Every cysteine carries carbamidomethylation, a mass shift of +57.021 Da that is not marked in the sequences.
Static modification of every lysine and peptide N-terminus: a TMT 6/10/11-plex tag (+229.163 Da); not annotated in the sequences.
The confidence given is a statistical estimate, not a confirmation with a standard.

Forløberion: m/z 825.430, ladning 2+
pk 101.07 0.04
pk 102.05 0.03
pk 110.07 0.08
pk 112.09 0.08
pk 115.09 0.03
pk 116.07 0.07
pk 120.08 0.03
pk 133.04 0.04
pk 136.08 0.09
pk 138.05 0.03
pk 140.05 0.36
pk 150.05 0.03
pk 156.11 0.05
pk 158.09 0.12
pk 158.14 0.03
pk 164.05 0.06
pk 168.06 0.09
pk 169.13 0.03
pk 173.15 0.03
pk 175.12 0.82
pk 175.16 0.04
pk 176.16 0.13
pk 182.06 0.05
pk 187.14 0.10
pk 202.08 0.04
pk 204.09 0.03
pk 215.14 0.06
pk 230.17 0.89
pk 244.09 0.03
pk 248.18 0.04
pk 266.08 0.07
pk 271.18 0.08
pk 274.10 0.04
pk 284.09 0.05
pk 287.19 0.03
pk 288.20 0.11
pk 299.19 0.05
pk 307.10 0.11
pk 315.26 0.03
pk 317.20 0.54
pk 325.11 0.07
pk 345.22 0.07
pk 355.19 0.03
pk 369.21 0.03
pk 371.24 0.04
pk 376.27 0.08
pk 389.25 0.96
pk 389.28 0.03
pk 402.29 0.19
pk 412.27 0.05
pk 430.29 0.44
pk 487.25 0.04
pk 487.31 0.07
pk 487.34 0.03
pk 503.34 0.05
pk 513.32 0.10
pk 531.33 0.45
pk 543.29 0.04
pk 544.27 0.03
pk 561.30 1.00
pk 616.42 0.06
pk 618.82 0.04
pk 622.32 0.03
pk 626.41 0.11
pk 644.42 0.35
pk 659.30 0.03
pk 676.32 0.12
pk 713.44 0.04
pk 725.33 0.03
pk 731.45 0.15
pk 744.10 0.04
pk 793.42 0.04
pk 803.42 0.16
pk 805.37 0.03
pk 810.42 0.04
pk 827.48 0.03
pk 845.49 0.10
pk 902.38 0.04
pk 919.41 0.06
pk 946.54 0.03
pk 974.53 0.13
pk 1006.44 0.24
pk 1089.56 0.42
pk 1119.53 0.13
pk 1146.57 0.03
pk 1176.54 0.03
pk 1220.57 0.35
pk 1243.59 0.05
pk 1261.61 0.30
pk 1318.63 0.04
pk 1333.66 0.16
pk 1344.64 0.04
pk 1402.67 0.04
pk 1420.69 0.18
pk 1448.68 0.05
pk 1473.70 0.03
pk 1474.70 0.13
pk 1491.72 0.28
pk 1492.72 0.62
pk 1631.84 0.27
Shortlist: {"SITISNEDGDTIR": 0.99}
Elemental formula: C65[13C]4H117N18[15N]O27 | Calculated monoisotopic mass: 1648.8471 Da | Bonds covered: 12 of 12 | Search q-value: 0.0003 | Source protein: WD repeat-containing protein 19 (NEMVEDRAFT_v1g143309, A7T2M7) | Protein's organism: Nematostella vectensis | Neutral mass: 1648.845 Da | Stretches of unproven order: none
Explained peaks: y(1) 175.12, y(2) 288.20, y(3) 389.25, y(5) 561.30, y(6) 676.32, y(7) 805.37, y(8) 919.41, y(9) 1006.44, y(10) 1119.53, y(11) 1220.57, y(12) 1333.66, b(1) 317.20, b(2) 430.29, b(3) 531.33, b(4) 644.42, b(5) 731.45, b(6) 845.49, b(7) 974.53, b(8) 1089.56, b(9) 1146.57, b(10) 1261.61, y(1)-17 158.09, y(2)-17 271.18, y(3)-18 371.24, y(4)-17 487.25, y(5)-18 543.29, y(5)-17 544.27, y(6)-17 659.30, y(8)-17 902.38, b(2)-18 412.27, b(3)-18 513.32, b(4)-18 626.41, b(5)-18 713.44, b(6)-18 827.48, b(10)-18 1243.59, b(11)-18 1344.64, a(2) 402.29, a(3) 503.34, a(4) 616.42, a(7) 946.54, int IT-28 187.14, int SN 202.08, int IT 215.14, int NE 244.09, int GDT 274.10, Imm-E 102.05, Imm-R-17 112.09, tag ion 230.17

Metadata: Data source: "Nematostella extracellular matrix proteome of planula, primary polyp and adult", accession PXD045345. Biological source: Nematostella vectensis. Sample details: material: decellularized mesoglea (extracellular matrix). The digest was prepared with trypsin. Spectra from Q Exactive.